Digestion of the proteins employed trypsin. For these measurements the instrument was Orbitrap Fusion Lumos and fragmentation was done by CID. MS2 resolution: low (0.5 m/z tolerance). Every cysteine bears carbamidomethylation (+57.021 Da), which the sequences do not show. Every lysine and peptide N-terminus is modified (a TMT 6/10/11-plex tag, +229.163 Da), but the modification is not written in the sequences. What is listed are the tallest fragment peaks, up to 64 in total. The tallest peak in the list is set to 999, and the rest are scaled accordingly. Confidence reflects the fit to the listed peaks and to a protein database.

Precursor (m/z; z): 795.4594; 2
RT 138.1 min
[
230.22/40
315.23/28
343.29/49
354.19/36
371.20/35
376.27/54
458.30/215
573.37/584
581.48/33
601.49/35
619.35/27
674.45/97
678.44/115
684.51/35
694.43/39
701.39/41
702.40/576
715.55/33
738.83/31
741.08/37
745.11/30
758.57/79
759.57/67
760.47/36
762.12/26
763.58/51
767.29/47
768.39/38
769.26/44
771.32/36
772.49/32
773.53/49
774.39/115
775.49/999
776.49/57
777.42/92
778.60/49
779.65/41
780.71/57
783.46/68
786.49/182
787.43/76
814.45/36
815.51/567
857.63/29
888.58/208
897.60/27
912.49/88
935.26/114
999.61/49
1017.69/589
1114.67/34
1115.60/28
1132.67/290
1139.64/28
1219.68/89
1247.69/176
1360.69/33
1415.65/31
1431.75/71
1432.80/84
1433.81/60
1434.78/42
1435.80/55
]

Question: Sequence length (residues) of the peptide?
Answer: Residues: 12.

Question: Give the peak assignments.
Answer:
315.23: a1
343.29: b1
354.19: y3-NH3
371.20: y3
458.30: b2
573.37: b3
581.48: y5
674.45: a4
678.44: y6
684.51: b4-H2O
702.40: b4
758.57: y7-NH3
775.49: y7
776.49: y7+i
786.49: precursor-H2O^2
815.51: b5
888.58: y8
912.49: b6
999.61: y9-H2O
1017.69: y9
1114.67: y10-H2O
1132.67: y10
1219.68: b9
1247.69: y11

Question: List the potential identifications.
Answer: IDDEIPPPLPVR (confidence 0.99)

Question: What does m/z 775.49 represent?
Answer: The peak at m/z 775.49 is the ion y7, which here means the last 7 residues (PPPLPVR), charge 1+.

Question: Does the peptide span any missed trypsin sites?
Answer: Zero missed sites.

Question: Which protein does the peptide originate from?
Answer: Tyrosine-protein phosphatase non-receptor type 22 (PTPN22, Q9Y2R2), residues 609 to 620.